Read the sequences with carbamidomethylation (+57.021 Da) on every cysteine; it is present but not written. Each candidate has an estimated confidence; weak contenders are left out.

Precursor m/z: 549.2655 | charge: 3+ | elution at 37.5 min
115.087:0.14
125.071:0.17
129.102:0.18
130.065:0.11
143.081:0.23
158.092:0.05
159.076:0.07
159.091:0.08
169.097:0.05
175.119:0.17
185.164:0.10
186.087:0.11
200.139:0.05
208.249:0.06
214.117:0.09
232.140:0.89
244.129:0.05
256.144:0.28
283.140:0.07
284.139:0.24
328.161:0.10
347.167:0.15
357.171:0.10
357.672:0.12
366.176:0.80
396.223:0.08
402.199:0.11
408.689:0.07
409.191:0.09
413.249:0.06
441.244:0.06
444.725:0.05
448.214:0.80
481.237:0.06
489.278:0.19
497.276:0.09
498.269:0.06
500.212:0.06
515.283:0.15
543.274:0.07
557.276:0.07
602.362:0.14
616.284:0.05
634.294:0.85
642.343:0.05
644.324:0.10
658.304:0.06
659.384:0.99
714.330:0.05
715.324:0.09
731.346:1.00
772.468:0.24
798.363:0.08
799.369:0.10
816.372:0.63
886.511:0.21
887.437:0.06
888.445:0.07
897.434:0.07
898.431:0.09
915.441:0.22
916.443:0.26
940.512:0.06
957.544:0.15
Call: TGDKLEGDVPWTDGR
Probability correct: 0.99
Chemical formula: C70H108N20O26
Monoisotopic mass: 1644.7744 Da
Precursor error: +0.2 ppm
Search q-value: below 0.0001
Protein: Acetyl-coenzyme A synthetase (acsA, A0A9R0P7A7)
Protein's organism: Amycolatopsis mediterranei
Annotation:
* 175.119 = y1
* 232.140 = y2
* 347.167 = y3
* 448.214 = y4
* 634.294 = y5
* 731.346 = y6
* 366.176 = y6++
* 159.076 = b2
* 402.199 = b4
* 515.283 = b5
* 644.324 = b6
* 816.372 = b8
* 408.689 = b8++
* 915.441 = b9
* 158.092 = y1-NH3
* 616.284 = y5-H2O
* 357.171 = y6-H2O++
* 497.276 = b5-H2O
* 798.363 = b8-H2O
* 897.434 = b9-H2O
* 244.129 = int DK
* 256.144 = int PW-CO
* 284.139 = int PW
* 500.212 = int PWTD
* 159.091 = imm. W

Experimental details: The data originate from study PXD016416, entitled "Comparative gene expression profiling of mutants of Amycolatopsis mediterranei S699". Organism of origin: Amycolatopsis mediterranei S699. Experimental condition: material: cells. Proteins were subjected to digestion with trypsin. These spectra were measured on Q Exactive.